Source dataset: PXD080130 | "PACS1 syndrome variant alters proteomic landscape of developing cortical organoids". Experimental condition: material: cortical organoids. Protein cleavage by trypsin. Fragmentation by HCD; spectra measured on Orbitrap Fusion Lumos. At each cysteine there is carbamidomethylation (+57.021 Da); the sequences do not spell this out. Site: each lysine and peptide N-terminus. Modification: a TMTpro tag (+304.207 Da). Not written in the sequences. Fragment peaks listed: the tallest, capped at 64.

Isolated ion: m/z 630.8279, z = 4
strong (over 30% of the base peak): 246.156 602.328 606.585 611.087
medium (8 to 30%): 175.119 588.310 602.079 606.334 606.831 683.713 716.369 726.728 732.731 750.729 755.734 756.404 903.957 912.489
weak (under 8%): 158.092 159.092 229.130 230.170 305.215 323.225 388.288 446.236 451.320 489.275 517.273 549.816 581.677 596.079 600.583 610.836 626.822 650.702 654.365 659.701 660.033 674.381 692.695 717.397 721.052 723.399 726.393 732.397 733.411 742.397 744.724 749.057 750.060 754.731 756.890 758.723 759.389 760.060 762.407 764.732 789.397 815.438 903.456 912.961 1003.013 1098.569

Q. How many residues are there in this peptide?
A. 18 residues in total.

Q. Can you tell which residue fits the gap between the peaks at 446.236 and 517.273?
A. The gap comes to 71.037. The residue that fits is alanine (A), residue mass 71.037.

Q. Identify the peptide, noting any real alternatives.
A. RRPQS(ph)QERWPVQAAAEAR (prob. 99%)

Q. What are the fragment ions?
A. {"y(1)-NH3": 158.092, "Imm-W": 159.092, "y(1)": 175.119, "y(2)-NH3": 229.130, "y(2)": 246.156, "cleaved tag": 305.215, "y(4)": 446.236, "y(5)": 517.273, "y(6)": 588.310, "prec-H3PO4^4+": 606.334, "y(7)": 716.369, "y(8)": 815.438, "y(16)-H3PO4^2+": 903.456, "y(9)": 912.489, "y(10)": 1098.569}

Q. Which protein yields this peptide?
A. Microtubule-associated protein 6 (MAP6, Q96JE9), residues 196 to 213.

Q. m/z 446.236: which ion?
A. Peak at m/z 446.236, assigned y(4): the last 4 residues (AEAR), charge 1+.

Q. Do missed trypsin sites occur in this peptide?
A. Cleavage was missed after R1 and R8, for a total of 2.

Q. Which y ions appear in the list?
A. y1, y2, y4, y5, y6, y7, y8, y9 and y10.